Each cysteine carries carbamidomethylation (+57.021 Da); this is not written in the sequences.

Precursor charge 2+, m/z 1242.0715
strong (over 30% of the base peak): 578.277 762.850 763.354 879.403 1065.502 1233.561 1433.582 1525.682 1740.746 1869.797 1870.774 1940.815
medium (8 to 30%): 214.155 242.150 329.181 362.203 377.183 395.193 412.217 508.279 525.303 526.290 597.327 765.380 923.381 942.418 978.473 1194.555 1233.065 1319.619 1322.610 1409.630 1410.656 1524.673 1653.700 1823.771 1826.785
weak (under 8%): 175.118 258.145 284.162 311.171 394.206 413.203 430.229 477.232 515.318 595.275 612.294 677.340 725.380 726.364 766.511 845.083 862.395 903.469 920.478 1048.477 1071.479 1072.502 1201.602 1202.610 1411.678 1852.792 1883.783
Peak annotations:
214.155 → a2
242.150 → b2
258.145 → y2-NH3
311.171 → b3-H2O
329.181 → b3
362.203 → y3
412.217 → b4-H2O
413.203 → b4-NH3
430.229 → b4
477.232 → y4
525.303 → b5-H2O
526.290 → b5-NH3
578.277 → y5
597.327 → b6-NH3
677.340 → y6
725.380 → b7-H2O
726.364 → b7-NH3
762.850 → y14^2
763.354 → y14^2 M+1
862.395 → y8-NH3
879.403 → y8
978.473 → y9
1048.477 → y10-NH3
1065.502 → y10
1194.555 → y11
1233.065 → parent-H2O^2
1233.561 → parent-NH3^2
1322.610 → y12
1409.630 → y13
1524.673 → y14
1525.682 → y14 M+1
1653.700 → y15
1740.746 → y16
1852.792 → y17-NH3
1869.797 → y17
1940.815 → y18
Hits: {"QISTIAESEDSQESVDSVTDSQK": 0.99}
Calculated mass: 2482.1195 Da
Precursor mass error: +3.6 ppm
Explained intensity: 66%
Cleavages seen: 18 of 22
Source protein: Cyclic AMP-responsive element-binding protein 1 (CREB1, P16220)
Location: 87-109
Protein's organism: Homo sapiens
Neutral mass: 2482.128 Da
Order taken from the database: Q1-I2, D16-S17, S21-K23

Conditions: Organism(s): Homo sapiens. The sample: material: peripheral blood mononuclear cell nuclear extract; treatment: none (nuclear proteome); extract: nuclear extract, FASP digest; method: label-free, SAX fractionation; fraction: SAX pH 3. Fragmentation | HCD.